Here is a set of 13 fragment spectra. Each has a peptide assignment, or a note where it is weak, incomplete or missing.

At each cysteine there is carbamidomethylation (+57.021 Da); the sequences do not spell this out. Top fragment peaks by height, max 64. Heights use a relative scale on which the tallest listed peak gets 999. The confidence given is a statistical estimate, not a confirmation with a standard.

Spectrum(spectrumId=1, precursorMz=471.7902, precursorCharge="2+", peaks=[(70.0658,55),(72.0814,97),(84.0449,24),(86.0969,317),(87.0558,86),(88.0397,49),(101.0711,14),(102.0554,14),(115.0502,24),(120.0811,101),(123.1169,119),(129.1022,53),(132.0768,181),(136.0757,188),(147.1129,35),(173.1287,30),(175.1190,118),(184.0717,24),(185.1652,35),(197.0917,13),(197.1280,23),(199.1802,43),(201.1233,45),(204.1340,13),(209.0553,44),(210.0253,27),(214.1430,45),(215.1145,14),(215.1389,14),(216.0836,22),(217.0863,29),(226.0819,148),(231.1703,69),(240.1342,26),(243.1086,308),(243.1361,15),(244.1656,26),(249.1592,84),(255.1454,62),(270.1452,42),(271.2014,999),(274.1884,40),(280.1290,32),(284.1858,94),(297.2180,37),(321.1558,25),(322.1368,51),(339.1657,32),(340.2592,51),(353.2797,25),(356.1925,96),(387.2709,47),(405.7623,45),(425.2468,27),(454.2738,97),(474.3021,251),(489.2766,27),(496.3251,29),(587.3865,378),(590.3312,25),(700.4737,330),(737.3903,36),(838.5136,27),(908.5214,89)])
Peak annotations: 175.1190 [y1], 274.1884 [y2], 387.2709 [y3], 474.3021 [y4], 587.3865 [y5], 700.4737 [y6], 243.1086 [b2], 356.1925 [b3], 405.7623 [y7-H2O(2+)], 226.0819 [b2-NH3], 339.1657 [b3-NH3], 87.0558 [a1], 215.1145 [a2], 173.1287 [internal LS-CO], 201.1233 [internal LS], 72.0814 [imm(V)], 84.0449 [imm(Q-NH3)], 86.0969 [imm(L/I)], 101.0711 [imm(Q)]
Matches:
- NQLLSLVR | high, 99%
Calculated monoisotopic mass: 941.5658 Da
Protein: Transcription initiation factor IIE subunit beta (At4g20330, A0A178UVI2)
Neutral mass: 941.566 Da
Residues whose order the peaks leave open: N1-Q2

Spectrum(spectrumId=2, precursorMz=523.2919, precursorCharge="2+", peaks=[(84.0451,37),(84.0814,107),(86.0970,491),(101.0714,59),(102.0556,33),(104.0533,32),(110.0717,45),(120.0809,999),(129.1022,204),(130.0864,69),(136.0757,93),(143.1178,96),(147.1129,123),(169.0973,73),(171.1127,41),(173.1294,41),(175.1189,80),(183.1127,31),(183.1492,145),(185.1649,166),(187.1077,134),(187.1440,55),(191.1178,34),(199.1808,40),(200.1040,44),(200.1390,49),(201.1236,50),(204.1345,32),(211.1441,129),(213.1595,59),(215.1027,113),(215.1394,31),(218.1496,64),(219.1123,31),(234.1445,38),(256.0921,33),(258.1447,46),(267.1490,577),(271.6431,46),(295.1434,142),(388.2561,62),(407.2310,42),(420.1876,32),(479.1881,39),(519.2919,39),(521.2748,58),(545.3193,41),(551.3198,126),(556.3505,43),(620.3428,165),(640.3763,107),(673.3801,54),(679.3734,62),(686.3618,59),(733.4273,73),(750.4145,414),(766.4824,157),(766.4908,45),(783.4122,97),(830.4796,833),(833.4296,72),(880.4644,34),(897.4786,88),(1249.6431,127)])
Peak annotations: 147.1129 [y1], 407.2310 [y3], 521.2748 [y4], 620.3428 [y5], 733.4273 [y6], 830.4796 [y7], 215.1027 [b2], 129.1022 [y1-H2O], 130.0864 [y1-NH3], 766.4824 [y7-CH4SO], 880.4644 [b8-H2O], 187.1077 [a2], 84.0814 [imm(K-NH3)], 86.0970 [imm(L/I)], 104.0533 [imm(M)]
Matches:
- VDPLVNLM[Oxidation]K via the M+1 peak | fairly high, 90%
Calculated monoisotopic mass: 1043.5685 Da
Neutral mass: 1044.569 Da (M+1 peak)
Residues whose order the peaks leave open: V1-D2, L7-M8

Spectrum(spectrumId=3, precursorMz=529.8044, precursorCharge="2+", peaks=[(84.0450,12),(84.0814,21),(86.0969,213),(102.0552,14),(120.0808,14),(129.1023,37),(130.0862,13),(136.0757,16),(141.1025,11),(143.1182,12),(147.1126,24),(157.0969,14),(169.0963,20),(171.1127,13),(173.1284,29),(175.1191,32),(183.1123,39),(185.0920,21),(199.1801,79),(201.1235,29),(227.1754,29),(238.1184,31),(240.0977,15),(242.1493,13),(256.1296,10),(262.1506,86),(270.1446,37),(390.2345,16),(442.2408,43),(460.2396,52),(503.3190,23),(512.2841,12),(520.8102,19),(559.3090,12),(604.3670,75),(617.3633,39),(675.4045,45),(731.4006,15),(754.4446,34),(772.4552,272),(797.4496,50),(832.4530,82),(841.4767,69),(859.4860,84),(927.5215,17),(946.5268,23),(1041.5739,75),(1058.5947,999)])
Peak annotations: 175.1191 [y1], 262.1506 [y2], 617.3633 [y5], 442.2408 [b4], 797.4496 [b7], 1058.5947 [prec], 84.0450 [imm(E-H2O)], 86.0969 [imm(L/I)], 102.0552 [imm(E)]
Matches:
- RAVDLIESR | fairly high, 90%
Calculated monoisotopic mass: 1057.5880 Da
Protein: Alkaline/neutral invertase CINV1 (CINV1, Q9LQF2)
Neutral mass: 1057.594 Da
Residues whose order the peaks leave open: R1-D4, L5-E7

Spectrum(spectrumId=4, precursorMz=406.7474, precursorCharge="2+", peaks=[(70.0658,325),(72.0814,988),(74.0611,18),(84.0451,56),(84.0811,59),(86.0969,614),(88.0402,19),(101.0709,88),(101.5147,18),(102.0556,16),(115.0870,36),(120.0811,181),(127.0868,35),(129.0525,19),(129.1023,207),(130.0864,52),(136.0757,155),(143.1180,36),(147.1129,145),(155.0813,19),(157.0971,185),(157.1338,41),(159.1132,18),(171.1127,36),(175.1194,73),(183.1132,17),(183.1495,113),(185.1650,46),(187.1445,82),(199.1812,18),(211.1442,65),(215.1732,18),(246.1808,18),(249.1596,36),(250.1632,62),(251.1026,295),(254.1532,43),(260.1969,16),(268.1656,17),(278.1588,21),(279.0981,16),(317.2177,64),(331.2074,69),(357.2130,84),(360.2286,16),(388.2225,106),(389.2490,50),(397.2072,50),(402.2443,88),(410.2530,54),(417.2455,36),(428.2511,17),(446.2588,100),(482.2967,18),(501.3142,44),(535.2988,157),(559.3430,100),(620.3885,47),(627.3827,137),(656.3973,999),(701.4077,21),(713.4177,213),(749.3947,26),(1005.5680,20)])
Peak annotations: 147.1129 [y1], 260.1969 [y2], 317.2177 [y3], 446.2588 [y4], 559.3430 [y5], 656.3973 [y6], 713.4177 [y7], 357.2130 [y7(2+)], 157.0971 [b2], 254.1532 [b3], 130.0864 [y1-NH3], 428.2511 [y4-H2O], 129.1023 [a2], 127.0868 [internal GP-CO], 143.1180 [internal GL-CO], 155.0813 [internal GP], 171.1127 [internal GL], 183.1495 [internal PL-CO], 211.1442 [internal PL], 268.1656 [internal GPL], 397.2072 [internal GPLE], 70.0658 [imm(P)], 72.0814 [imm(V)], 84.0451 [imm(E-H2O)], 84.0811 [imm(K-NH3)], 86.0969 [imm(L/I)], 102.0556 [imm(E)]
Matches:
- VGPLEGLK | high, 99%
Calculated monoisotopic mass: 811.4804 Da
Neutral mass: 811.480 Da
Residues whose order the peaks leave open: none

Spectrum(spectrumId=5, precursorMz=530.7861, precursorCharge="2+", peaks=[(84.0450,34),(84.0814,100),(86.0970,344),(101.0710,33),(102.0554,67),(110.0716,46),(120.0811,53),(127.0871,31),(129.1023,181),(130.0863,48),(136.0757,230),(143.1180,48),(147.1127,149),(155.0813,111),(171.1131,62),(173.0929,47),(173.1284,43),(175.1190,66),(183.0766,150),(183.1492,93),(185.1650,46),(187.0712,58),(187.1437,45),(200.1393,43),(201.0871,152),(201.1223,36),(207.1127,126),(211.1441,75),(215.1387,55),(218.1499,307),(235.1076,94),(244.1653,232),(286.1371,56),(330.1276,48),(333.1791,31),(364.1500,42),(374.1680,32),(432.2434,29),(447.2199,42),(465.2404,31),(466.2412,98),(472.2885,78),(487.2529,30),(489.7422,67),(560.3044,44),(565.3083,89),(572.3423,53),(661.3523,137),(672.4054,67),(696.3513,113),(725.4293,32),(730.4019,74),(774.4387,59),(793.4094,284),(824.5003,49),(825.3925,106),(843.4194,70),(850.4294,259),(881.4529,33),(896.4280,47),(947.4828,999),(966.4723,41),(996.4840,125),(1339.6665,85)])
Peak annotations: 147.1127 [y1], 218.1499 [y2], 333.1791 [y3], 432.2434 [y4], 696.3513 [y6], 793.4094 [y7], 850.4294 [y8], 947.4828 [y9], 211.1441 [b2], 843.4194 [b8], 129.1023 [y1-H2O], 130.0863 [y1-NH3], 200.1393 [y2-H2O], 201.1223 [y2-NH3], 465.2404 [y9-H2O(2+)], 183.1492 [a2], 127.0871 [internal PG-CO], 155.0813 [internal PG], 187.0712 [internal DA], 286.1371 [internal VDA], 84.0814 [imm(K-NH3)], 86.0970 [imm(L/I)], 136.0757 [imm(Y)]
Matches:
- IPGPTYVDAK | high, 99%
Calculated monoisotopic mass: 1059.5601 Da
Neutral mass: 1059.558 Da
Residues whose order the peaks leave open: T5-Y6

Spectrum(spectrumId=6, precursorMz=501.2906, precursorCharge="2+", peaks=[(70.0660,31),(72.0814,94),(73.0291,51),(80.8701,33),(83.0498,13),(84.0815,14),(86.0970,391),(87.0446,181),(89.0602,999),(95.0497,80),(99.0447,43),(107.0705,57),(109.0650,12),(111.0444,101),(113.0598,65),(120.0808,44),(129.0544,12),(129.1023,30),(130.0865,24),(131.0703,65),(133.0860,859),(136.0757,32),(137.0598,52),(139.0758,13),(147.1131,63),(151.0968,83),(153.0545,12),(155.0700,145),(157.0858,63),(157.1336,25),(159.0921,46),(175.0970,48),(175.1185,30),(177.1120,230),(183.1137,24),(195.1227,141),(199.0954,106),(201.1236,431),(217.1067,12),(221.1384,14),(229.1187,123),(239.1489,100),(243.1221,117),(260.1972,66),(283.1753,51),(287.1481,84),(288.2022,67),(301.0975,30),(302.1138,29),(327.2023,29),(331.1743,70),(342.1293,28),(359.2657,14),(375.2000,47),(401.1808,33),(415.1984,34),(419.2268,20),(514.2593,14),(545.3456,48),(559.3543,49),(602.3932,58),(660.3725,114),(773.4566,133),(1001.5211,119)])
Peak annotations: 147.1131 [y1], 260.1972 [y2], 359.2657 [y3], 545.3456 [y4], 660.3725 [y5], 773.4566 [y6], 229.1187 [b2], 129.1023 [y1-H2O], 130.0865 [y1-NH3], 201.1236 [a2], 401.1808 [internal DWV], 415.1984 [internal IDW], 72.0814 [imm(V)], 84.0815 [imm(K-NH3)], 86.0970 [imm(L/I)], 159.0921 [imm(W)]
Matches:
- DLIDWVLK | fairly high, 90%
Calculated monoisotopic mass: 1000.5593 Da
Neutral mass: 1000.567 Da
Residues whose order the peaks leave open: D1-L2

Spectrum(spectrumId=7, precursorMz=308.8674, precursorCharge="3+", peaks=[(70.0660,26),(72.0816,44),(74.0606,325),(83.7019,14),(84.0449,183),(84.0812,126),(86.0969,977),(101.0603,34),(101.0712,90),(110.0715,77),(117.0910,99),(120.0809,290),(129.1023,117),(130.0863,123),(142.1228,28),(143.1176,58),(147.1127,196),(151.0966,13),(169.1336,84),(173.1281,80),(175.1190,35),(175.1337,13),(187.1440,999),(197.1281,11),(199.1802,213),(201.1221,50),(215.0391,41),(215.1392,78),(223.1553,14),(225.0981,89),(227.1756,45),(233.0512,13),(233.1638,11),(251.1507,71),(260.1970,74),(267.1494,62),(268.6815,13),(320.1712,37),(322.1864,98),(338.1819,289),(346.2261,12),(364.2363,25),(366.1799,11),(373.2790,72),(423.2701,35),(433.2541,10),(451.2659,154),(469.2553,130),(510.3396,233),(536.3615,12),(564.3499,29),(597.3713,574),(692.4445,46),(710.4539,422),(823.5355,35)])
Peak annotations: 147.1127 [y1], 74.0606 [y1(2+)], 260.1970 [y2], 373.2790 [y3], 187.1440 [y3(2+)], 510.3396 [y4], 597.3713 [y5], 710.4539 [y6], 823.5355 [y7], 215.1392 [b2], 129.1023 [y1-H2O], 130.0863 [y1-NH3], 692.4445 [y6-H2O], 197.1281 [b2-H2O], 173.1281 [internal LS-CO], 199.1802 [internal LL-CO], 201.1221 [internal LS], 223.1553 [internal HL-CO], 225.0981 [internal SH], 227.1756 [internal LL], 251.1507 [internal HL], 320.1712 [internal LSH-H2O], 338.1819 [internal LSH], 364.2363 [internal HLL], 451.2659 [internal LLSH], 84.0812 [imm(K-NH3)], 86.0969 [imm(L/I)], 110.0715 [imm(H)]
Matches:
- TLLSHLLK | high, 99%
Calculated monoisotopic mass: 923.5804 Da
Neutral mass: 923.580 Da
Residues whose order the peaks leave open: none

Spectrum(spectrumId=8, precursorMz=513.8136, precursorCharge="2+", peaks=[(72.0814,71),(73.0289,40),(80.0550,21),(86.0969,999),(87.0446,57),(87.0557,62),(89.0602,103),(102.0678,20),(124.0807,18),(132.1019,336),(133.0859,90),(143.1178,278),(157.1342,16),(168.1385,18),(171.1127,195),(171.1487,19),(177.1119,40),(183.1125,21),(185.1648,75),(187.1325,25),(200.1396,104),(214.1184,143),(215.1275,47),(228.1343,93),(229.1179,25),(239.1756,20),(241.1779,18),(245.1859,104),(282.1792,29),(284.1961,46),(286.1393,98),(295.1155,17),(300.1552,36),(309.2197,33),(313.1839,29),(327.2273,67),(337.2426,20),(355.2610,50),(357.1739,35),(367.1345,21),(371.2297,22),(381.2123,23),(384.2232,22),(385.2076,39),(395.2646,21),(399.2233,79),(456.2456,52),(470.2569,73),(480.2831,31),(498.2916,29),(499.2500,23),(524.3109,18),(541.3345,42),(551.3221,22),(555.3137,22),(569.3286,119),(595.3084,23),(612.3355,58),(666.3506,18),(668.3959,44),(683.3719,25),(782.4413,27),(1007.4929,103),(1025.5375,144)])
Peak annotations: 132.1019 [y1], 245.1859 [y2], 171.1127 [b2], 284.1961 [b3], 399.2233 [b4], 470.2569 [b5], 569.3286 [b6], 668.3959 [b7], 782.4413 [b8], 381.2123 [b4-H2O], 551.3221 [b6-H2O], 143.1178 [a2], 371.2297 [a4], 541.3345 [a6], 200.1396 [internal NI-CO], 214.1184 [internal VN], 228.1343 [internal NI], 229.1179 [internal LD], 286.1393 [internal DAV], 300.1552 [internal LDA], 313.1839 [internal VVN], 384.2232 [internal AVVN], 385.2076 [internal DAVV], 72.0814 [imm(V)], 86.0969 [imm(L/I)], 87.0557 [imm(N)]
Matches:
- GLLDAVVNII | high, 99%
Calculated monoisotopic mass: 1025.6121 Da
Neutral mass: 1025.613 Da
Residues whose order the peaks leave open: G1-L2

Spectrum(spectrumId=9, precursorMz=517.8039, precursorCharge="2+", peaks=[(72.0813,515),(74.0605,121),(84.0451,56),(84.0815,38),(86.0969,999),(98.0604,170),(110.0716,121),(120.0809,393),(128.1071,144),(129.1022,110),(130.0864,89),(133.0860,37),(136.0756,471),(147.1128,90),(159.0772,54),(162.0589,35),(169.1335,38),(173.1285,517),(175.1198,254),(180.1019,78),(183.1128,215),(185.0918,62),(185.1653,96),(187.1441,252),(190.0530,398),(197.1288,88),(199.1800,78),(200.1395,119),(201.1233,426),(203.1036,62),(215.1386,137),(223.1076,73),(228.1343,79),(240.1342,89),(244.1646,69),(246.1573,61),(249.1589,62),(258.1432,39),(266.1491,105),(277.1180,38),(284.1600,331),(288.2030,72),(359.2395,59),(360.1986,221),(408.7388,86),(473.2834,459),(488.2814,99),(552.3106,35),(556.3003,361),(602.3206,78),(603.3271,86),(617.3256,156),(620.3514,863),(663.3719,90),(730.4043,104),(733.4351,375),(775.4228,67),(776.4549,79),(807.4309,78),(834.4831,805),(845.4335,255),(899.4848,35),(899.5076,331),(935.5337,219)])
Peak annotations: 175.1198 [y1], 246.1573 [y2], 359.2395 [y3], 473.2834 [y4], 620.3514 [y5], 733.4351 [y6], 834.4831 [y7], 935.5337 [y8], 201.1233 [b2], 603.3271 [y5-NH3], 408.7388 [y7-H2O(2+)], 183.1128 [b2-H2O], 284.1600 [b3-H2O], 173.1285 [a2], 185.0918 [internal TT-H2O], 187.1441 [internal TL-CO], 197.1288 [internal TL-H2O], 200.1395 [internal NL-CO], 203.1036 [internal TT], 215.1386 [internal TL], 228.1343 [internal NL], 72.0813 [imm(V)], 74.0605 [imm(T)], 86.0969 [imm(L/I)], 120.0809 [imm(F)]
Matches:
- VTTLFNLAR | high, 99%
Calculated monoisotopic mass: 1033.5920 Da
Neutral mass: 1033.593 Da
Residues whose order the peaks leave open: none

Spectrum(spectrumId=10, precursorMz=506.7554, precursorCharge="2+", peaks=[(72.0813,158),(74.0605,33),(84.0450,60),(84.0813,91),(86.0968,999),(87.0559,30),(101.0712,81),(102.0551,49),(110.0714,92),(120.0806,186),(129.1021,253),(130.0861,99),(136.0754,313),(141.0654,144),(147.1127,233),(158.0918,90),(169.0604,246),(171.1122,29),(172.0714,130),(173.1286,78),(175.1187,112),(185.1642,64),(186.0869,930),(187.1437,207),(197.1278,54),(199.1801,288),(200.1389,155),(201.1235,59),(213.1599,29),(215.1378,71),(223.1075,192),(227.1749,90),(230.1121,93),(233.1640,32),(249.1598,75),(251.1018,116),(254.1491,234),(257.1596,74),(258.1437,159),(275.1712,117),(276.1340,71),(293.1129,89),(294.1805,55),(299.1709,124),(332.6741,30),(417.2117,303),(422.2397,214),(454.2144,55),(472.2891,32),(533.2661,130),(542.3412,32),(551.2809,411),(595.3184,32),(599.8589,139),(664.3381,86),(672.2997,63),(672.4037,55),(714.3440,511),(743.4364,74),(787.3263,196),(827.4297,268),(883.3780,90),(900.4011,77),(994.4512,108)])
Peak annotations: 147.1127 [y1], 275.1712 [y2], 422.2397 [y3], 551.2809 [y4], 714.3440 [y5], 827.4297 [y6], 186.0869 [b2], 299.1709 [b3], 129.1021 [y1-H2O], 130.0861 [y1-NH3], 257.1596 [y2-H2O], 258.1437 [y2-NH3], 533.2661 [y4-H2O], 169.0604 [b2-NH3], 158.0918 [a2], 276.1340 [internal FQ], 293.1129 [internal YE], 84.0450 [imm(E-H2O)], 84.0813 [imm(K-NH3)], 86.0968 [imm(L/I)], 87.0559 [imm(N)], 101.0712 [imm(Q)], 102.0551 [imm(E)], 120.0806 [imm(F)], 136.0754 [imm(Y)]
Matches:
- ANLYEFQK | fairly high, 90%
Calculated monoisotopic mass: 1011.5025 Da
Neutral mass: 1011.496 Da
Residues whose order the peaks leave open: A1-N2

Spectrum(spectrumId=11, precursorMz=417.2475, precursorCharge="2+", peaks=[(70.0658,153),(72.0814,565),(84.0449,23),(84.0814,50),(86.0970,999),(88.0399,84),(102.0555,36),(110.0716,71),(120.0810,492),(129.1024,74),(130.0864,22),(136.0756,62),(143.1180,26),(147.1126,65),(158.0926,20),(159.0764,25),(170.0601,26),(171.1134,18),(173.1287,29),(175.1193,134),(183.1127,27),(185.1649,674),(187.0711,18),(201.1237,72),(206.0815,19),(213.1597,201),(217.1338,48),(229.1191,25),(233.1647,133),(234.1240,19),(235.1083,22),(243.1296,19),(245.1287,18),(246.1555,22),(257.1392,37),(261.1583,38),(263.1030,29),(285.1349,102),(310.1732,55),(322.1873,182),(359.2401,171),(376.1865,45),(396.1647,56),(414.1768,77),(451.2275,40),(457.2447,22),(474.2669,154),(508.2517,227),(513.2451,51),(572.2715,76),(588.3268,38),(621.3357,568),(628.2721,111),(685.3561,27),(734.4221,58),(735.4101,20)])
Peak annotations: 175.1193 [y1], 246.1555 [y2], 359.2401 [y3], 474.2669 [y4], 621.3357 [y5], 734.4221 [y6], 213.1597 [b2], 158.0926 [y1-NH3], 457.2447 [b4-H2O], 185.1649 [a2], 201.1237 [internal DL-CO], 229.1191 [internal DL], 233.1647 [internal LF-CO], 235.1083 [internal FD-CO], 261.1583 [internal LF], 263.1030 [internal FD], 376.1865 [internal LFD], 72.0814 [imm(V)], 86.0970 [imm(L/I)], 88.0399 [imm(D)], 120.0810 [imm(F)]
Matches:
- VLFDLAR | low, 50%
- VLFDIAR | low, 50%
Neutral mass: 832.480 Da

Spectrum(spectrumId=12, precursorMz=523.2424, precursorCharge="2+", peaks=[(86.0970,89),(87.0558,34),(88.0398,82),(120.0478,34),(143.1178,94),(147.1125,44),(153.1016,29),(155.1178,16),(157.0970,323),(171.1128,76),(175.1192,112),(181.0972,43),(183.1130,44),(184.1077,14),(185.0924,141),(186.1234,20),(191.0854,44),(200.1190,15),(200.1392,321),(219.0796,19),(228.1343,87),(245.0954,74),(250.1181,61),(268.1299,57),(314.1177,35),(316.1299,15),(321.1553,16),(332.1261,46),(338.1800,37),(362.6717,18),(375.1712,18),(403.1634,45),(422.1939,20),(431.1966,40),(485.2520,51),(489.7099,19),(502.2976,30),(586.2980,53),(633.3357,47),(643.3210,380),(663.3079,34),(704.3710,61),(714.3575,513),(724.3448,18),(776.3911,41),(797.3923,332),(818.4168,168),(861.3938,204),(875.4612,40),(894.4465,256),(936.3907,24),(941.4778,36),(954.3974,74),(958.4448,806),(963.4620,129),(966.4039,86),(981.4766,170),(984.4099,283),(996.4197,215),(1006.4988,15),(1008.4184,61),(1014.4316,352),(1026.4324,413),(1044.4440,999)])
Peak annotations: 175.1192 [y1], 338.1800 [y2], 485.2520 [y3], 586.2980 [y4], 643.3210 [y5], 714.3575 [y6], 861.3938 [y7], 431.1966 [y7(2+)], 958.4448 [y8], 185.0924 [b2], 332.1261 [b3], 403.1634 [b4], 321.1553 [y2-NH3], 797.3923 [y7-CH4SO], 422.1939 [y7-H2O(2+)], 894.4465 [y8-CH4SO], 268.1299 [b3-CH4SO], 314.1177 [b3-H2O], 157.0970 [a2], 375.1712 [a4], 316.1299 [internal PM[Oxidation]A]
Matches:
- SPM[Oxidation]AGTFYR | high, 99%
Calculated monoisotopic mass: 1044.4699 Da
Neutral mass: 1044.470 Da
Residues whose order the peaks leave open: none

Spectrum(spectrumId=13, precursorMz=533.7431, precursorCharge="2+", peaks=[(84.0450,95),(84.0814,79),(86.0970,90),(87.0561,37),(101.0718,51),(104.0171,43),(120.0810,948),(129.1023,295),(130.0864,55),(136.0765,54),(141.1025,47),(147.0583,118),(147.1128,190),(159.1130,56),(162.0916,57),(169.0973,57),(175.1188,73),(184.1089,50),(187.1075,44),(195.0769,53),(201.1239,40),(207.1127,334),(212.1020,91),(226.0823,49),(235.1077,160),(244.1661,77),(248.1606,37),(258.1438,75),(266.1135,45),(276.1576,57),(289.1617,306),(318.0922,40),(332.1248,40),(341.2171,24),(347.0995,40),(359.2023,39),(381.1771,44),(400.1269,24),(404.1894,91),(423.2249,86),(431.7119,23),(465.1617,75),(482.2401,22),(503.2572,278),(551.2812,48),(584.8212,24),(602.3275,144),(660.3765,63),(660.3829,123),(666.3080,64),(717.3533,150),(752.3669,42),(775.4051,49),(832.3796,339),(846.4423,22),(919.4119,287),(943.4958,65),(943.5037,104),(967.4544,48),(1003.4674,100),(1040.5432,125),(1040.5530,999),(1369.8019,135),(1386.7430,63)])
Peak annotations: 175.1188 [y1], 289.1617 [y2], 404.1894 [y3], 503.2572 [y4], 602.3275 [y5], 717.3533 [y6], 832.3796 [y7], 919.4119 [y8], 235.1077 [b2], 465.1617 [b4], 332.1248 [b3-H2O], 207.1127 [a2], 318.0922 [internal SDD], 87.0561 [imm(N)], 120.0810 [imm(F)]
Matches:
- FSDDVVDNR | high, 99%
Calculated monoisotopic mass: 1065.4727 Da
Neutral mass: 1065.472 Da
Residues whose order the peaks leave open: none

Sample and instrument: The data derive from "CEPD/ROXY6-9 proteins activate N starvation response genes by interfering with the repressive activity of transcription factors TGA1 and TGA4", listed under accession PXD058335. Origin (species): Arabidopsis thaliana. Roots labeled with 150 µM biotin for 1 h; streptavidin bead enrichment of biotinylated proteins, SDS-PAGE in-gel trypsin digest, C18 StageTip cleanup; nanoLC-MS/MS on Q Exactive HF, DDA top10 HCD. Cleavage enzyme: trypsin. Note that the instrument was Q Exactive HF. The peak lists were processed by MaxQuant, which moves fragments of known charge to their 1+ m/z.